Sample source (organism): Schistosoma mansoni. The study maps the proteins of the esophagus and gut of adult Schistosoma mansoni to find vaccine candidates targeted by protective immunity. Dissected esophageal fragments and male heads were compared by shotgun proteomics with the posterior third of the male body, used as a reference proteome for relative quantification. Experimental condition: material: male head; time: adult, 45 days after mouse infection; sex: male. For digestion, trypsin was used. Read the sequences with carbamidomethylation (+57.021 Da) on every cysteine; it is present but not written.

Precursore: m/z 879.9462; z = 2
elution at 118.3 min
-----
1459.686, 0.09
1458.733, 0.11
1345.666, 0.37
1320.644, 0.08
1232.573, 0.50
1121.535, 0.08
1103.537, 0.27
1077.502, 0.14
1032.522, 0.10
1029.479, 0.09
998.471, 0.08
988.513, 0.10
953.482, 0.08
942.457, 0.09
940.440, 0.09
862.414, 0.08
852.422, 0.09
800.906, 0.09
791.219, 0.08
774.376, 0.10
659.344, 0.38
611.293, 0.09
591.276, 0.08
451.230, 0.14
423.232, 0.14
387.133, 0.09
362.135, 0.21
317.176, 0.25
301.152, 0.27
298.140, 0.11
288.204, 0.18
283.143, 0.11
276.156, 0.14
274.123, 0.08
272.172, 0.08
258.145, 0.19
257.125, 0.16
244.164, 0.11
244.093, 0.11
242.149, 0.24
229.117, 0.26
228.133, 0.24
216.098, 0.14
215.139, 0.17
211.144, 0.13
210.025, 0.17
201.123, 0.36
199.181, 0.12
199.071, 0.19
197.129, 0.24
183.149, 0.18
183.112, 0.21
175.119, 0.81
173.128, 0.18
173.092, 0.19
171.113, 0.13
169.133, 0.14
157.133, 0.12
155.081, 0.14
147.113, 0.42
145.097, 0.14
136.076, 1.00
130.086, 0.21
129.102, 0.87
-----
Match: TAQILEDTLDEQINR
Probability: 99%
PTMs: none; Elemental formula: C73H123N21O29; Theoretical neutral mass: 1757.8796 Da; Precursor mass error: -1.0 ppm; Intensity explained: 28%; Cleavages seen: 9 of 14; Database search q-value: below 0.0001; Observed mass: 1757.878 Da
Peak assignments:
a2 145.097
b2-H2O 155.081
b2 173.092
y1 175.119
b3-H2O 283.143
b3 301.152
y5 659.344
y6 774.376
y8 988.513
y9 1103.537
y10 1232.573
y11 1345.666
y12 1458.733